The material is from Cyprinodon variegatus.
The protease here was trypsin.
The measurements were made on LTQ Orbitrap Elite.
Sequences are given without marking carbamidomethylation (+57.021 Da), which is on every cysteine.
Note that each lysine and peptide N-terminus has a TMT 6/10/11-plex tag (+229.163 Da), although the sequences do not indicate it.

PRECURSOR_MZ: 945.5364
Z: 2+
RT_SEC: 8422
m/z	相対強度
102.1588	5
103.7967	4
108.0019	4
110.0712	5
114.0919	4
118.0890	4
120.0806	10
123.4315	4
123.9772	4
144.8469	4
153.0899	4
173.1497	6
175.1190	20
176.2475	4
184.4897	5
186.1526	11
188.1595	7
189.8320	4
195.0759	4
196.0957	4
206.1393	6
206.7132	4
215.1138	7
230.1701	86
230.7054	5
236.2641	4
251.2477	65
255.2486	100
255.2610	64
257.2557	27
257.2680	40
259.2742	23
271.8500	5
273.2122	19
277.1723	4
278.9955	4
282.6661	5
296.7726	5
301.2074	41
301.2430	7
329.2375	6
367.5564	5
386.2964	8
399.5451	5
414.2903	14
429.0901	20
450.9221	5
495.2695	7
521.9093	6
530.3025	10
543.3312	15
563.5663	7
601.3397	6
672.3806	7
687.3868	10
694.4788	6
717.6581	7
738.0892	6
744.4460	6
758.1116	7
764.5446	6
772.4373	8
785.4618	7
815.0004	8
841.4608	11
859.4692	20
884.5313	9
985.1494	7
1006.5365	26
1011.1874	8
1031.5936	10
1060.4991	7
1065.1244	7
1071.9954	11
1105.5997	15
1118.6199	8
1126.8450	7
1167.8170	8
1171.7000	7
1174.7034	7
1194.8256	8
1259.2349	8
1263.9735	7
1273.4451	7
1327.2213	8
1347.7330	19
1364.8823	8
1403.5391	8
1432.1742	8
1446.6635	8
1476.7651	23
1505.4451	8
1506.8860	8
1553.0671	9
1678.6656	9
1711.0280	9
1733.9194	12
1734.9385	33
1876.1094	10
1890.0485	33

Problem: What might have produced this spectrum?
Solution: {"AIETQSFVLAAAQVGR": "99%"}

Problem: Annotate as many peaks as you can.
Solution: y1 = 175.1190 | y5 = 530.3025 | y6 = 601.3397 | y7 = 672.3806 | y8 = 785.4618 | y9 = 884.5313 | y10 = 1031.5936 | y11 = 1118.6199 | y13 = 1347.7330 | y14 = 1476.7651 | b1 = 301.2074 | b2 = 414.2903 | b3 = 543.3312 | b5 = 772.4373 | b6 = 859.4692 | b7 = 1006.5365 | b8 = 1105.5997 | y2-NH3 = 215.1138 | b6-H2O = 841.4608 | a1 = 273.2122 | a2 = 386.2964 | a5 = 744.4460 | p = 1890.0485 | F immonium = 120.0806 | whole tag = 230.1701

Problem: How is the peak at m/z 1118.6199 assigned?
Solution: Peak m/z 1118.6199 -> y11: the last 11 residues (SFVLAAAQVGR), charge 1+.

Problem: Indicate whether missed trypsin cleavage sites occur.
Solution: Zero missed sites.

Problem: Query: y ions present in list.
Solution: y1, y5, y6, y7, y8, y9, y10, y11, y13 and y14.

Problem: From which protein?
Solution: Deaminated glutathione amidase (A0A3Q2CZY5), residues 230 to 245 (other genes whose proteins hold it: 1).